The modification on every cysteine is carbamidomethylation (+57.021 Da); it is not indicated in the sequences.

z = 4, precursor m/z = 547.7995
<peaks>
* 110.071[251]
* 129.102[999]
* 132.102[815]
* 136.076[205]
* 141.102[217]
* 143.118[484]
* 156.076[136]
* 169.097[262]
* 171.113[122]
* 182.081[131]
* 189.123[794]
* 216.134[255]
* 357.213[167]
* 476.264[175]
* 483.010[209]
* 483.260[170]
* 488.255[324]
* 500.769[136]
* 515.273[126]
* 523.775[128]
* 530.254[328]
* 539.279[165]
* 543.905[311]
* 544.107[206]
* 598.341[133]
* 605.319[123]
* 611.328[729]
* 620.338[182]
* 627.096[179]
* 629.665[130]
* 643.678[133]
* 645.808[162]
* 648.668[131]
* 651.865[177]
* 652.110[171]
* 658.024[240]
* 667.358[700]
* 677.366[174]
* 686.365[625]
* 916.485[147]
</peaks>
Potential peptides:
1) SRQSKMEKAEDKKTALPAGL (high)
Chemical formula: C92H162N28O31S; Explained intensity: 51%; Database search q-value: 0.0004; Source protein: Coiled-coil domain-containing protein 93 (CCDC93, Q567U6); Position in protein: 212-231; Species: Homo sapiens; Observed mass: 2187.169 Da
Fragment assignments:
<peaks>
* 110.071[251] (unknown)
* 129.102[999] (unknown)
* 132.102[815] (y1)
* 136.076[205] (unknown)
* 141.102[217] (int. PA-CO)
* 143.118[484] (unknown)
* 156.076[136] (unknown)
* 169.097[262] (int. PA)
* 171.113[122] (y2-H2O)
* 182.081[131] (unknown)
* 189.123[794] (y2)
* 216.134[255] (int. SK)
* 357.213[167] (y4)
* 476.264[175] (unknown)
* 483.010[209] (unknown)
* 483.260[170] (unknown)
* 488.255[324] (b8²⁺)
* 500.769[136] (unknown)
* 515.273[126] (unknown)
* 523.775[128] (b9²⁺)
* 530.254[328] (unknown)
* 539.279[165] (unknown)
* 543.905[311] (unknown)
* 544.107[206] (unknown)
* 598.341[133] (y12-H2O²⁺)
* 605.319[123] (unknown)
* 611.328[729] (b16³⁺)
* 620.338[182] (unknown)
* 627.096[179] (unknown)
* 629.665[130] (unknown)
* 643.678[133] (b17³⁺)
* 645.808[162] (b11²⁺)
* 648.668[131] (unknown)
* 651.865[177] (unknown)
* 652.110[171] (unknown)
* 658.024[240] (unknown)
* 667.358[700] (b18³⁺)
* 677.366[174] (unknown)
* 686.365[625] (b19³⁺)
* 916.485[147] (b16²⁺)
</peaks>

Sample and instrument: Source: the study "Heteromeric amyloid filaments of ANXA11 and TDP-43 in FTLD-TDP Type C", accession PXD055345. Sample organism: Homo sapiens. Sample conditions: material: prefrontal cortex, sarkosyl-insoluble filament extract; clinical group: FTLD-TDP type C; extract: sarkosyl-insoluble, chymotrypsin digest; fraction: 3. Protein cleavage by chymotrypsin. These are HCD spectra acquired on Q Exactive Plus.